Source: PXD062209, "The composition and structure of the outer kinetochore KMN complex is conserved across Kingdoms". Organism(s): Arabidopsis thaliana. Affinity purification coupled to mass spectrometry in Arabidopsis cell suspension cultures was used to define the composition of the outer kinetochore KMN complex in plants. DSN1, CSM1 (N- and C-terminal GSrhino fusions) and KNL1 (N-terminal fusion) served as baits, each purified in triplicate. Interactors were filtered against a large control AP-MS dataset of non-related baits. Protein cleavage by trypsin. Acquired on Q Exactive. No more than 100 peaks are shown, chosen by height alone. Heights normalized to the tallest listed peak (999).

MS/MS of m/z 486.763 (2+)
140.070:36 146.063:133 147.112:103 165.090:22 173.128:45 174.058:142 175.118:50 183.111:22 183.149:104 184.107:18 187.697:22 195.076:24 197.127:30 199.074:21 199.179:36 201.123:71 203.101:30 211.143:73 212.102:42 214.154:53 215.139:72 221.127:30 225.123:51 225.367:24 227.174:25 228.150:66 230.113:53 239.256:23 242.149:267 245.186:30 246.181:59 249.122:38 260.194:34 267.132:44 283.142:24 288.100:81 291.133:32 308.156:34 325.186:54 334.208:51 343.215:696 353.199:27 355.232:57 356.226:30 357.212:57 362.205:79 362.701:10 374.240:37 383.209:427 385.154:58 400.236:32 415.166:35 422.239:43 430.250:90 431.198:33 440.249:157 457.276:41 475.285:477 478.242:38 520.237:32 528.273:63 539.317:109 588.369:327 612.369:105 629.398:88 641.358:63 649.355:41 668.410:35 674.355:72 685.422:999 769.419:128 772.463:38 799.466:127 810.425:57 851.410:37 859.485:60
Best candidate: (ac)-MNPLTQVK
Confidence in the match: confident, 99%
Mods: acetylation on the N-terminus; Elemental formula: C42H73N11O13S; Explained intensity: 60%
Marked peaks: a1 at 146.063 | y1 at 147.112 | b1 at 174.058 | internal PL-CO at 183.149 | internal NP-CO at 184.107 | internal LT-H2O at 197.127 | internal PL at 211.143 | internal NP at 212.102 | internal LT at 215.139 | internal TQ at 230.113 | y2 at 246.181 | b2 at 288.100 | internal NPL at 325.186 | y6-H2O^2 at 334.208 | y6^2 at 343.215 | y3-H2O at 356.226 | y3-NH3 at 357.212 | y3 at 374.240 | b3 at 385.154 | y7^2 at 400.236 | internal PLTQ at 440.249 | y4-H2O at 457.276 | y4 at 475.285 | internal PLTQV at 539.317 | y5 at 588.369 | y6 at 685.422 | y7 at 799.466